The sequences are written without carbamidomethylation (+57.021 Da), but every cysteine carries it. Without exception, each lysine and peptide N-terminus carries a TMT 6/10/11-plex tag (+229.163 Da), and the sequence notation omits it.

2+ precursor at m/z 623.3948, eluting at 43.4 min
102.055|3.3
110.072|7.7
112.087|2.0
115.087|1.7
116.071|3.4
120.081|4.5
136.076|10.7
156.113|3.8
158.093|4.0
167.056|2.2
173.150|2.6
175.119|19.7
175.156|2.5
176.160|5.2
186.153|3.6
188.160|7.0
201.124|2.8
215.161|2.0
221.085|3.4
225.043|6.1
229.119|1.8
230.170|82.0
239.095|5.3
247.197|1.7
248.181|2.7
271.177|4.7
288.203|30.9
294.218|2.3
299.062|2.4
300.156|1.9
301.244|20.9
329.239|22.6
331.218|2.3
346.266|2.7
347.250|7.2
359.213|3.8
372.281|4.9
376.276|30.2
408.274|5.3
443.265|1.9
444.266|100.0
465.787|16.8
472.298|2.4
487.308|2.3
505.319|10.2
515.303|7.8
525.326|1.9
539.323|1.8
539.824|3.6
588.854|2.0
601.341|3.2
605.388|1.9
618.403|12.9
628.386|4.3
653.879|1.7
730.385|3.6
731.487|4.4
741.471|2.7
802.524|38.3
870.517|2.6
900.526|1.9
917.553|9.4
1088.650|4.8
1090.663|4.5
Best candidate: VN(deam)AILEK
Confidence in the match: 99%
Calculated monoisotopic mass: 1244.7746 Da; Backbone bonds with an ion: 6 of 6; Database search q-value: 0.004; Protein match: FH1/FH2 domain-containing protein 1 (Fhod1, Q6P9Q4)
Interpreted peaks:
102.055|3.3 imm(E)
110.072|7.7 n/a
112.087|2.0 n/a
115.087|1.7 n/a
116.071|3.4 n/a
120.081|4.5 n/a
136.076|10.7 n/a
156.113|3.8 n/a
158.093|4.0 n/a
167.056|2.2 n/a
173.150|2.6 n/a
175.119|19.7 n/a
175.156|2.5 n/a
176.160|5.2 n/a
186.153|3.6 n/a
188.160|7.0 n/a
201.124|2.8 n/a
215.161|2.0 n/a
221.085|3.4 n/a
225.043|6.1 n/a
229.119|1.8 n/a
230.170|82.0 intact tag
239.095|5.3 n/a
247.197|1.7 n/a
248.181|2.7 n/a
271.177|4.7 n/a
288.203|30.9 n/a
294.218|2.3 n/a
299.062|2.4 n/a
300.156|1.9 internal-N(deam)AI
301.244|20.9 a1
329.239|22.6 b1
331.218|2.3 n/a
346.266|2.7 n/a
347.250|7.2 n/a
359.213|3.8 n/a
372.281|4.9 n/a
376.276|30.2 y1
408.274|5.3 n/a
443.265|1.9 n/a
444.266|100.0 b2
465.787|16.8 n/a
472.298|2.4 n/a
487.308|2.3 a3
505.319|10.2 y2
515.303|7.8 b3
525.326|1.9 n/a
539.323|1.8 n/a
539.824|3.6 n/a
588.854|2.0 n/a
601.341|3.2 n/a
605.388|1.9 n/a
618.403|12.9 y3
628.386|4.3 b4
653.879|1.7 n/a
730.385|3.6 n/a
731.487|4.4 y4
741.471|2.7 b5
802.524|38.3 y5
870.517|2.6 b6
900.526|1.9 y6-NH3
917.553|9.4 y6
1088.650|4.8 n/a
1090.663|4.5 n/a

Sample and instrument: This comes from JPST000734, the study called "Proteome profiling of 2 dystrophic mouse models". Source organism: Mus musculus. Recorded for this sample: strain: C57BL/6 background; material: tibialis anterior muscle; health: mixed: healthy and Duchenne muscular dystrophy models; multiplexed genotypes: wild type, mdx, mdx52 (3 mice each); fraction: IEF fraction 29. Digestion: trypsin. Peptides were fragmented with HCD and the spectra were recorded on Q Exactive.